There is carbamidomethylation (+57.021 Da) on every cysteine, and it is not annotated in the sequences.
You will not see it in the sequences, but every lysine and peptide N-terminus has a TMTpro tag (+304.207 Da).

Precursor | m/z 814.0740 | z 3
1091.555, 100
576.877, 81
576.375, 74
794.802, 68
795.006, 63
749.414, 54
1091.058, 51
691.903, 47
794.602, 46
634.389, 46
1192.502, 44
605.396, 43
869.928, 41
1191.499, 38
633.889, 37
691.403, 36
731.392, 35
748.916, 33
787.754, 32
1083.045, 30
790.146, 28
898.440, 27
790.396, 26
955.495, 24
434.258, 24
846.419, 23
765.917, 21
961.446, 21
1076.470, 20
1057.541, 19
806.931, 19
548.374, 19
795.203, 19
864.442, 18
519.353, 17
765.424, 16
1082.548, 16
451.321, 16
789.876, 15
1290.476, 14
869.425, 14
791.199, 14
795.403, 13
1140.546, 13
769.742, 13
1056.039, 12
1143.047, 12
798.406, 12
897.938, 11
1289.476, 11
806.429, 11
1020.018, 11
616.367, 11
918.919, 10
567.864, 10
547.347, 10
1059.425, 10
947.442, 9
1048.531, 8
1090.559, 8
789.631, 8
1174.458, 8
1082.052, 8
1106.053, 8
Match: EIS[+79.9663]DDDDDNKGPK
Estimated probability: 99%
PTMs: phosphorylation on S3
Monoisotopic mass: 2439.1988 Da
Precursor mass error: +0.6 ppm
Bond coverage: 11 of 12
From protein: Uncharacterized protein (PF3D7_1419600, Q8ILQ4)
Residues: 403-415
Neutral mass: 2439.200 Da
Order not shown by the fragments: S3-D4
Fragment ions: b(1) (434.258), y(1) (451.321), y(4)^2 (519.353), b(2) (547.347), y(2) (548.374), y(5)-NH3^2 (567.864), y(5)^2 (576.375), y(5)^2+i (576.877), y(3) (605.396), b(3)-H3PO4 (616.367), y(6)^2 (633.889), y(6)^2+i (634.389), y(7)^2 (691.403), y(7)^2+i (691.903), b(4)-H3PO4 (731.392), y(8)^2 (748.916), y(8)^2+i (749.414), y(9)^2 (806.429), y(9)^2+i (806.931), b(5)-H3PO4 (846.419), b(10)-H3PO4^2 (869.425), b(11)-H3PO4^2 (897.938), y(11)^2 (947.442), b(6)-H3PO4 (961.446), b(6) (1059.425), b(7)-H3PO4 (1076.470), b(7) (1174.458), b(8)-H3PO4 (1191.499), b(8)-H3PO4+i (1192.502), b(8) (1289.476), b(8)+i (1290.476)

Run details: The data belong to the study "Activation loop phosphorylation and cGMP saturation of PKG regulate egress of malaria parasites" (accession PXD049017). Sample species: Plasmodium falciparum 3D7. Sample conditions: strain: 3D7; material: schizonts; treatment: compound 2 for 2 h then washout for 15 min; extract: phosphopeptides (SMOAC TiO2 and Fe-NTA), high pH reversed-phase fraction; tmt mix: PKG-GFP control, pkg T695A and pkg T695E lines (rapamycin treated), 3 biological x 2 technical replicates; fraction: 4. Enzymatic digestion was performed using trypsin. Tandem mass spectra were obtained on Orbitrap Eclipse by means of CID fragmentation.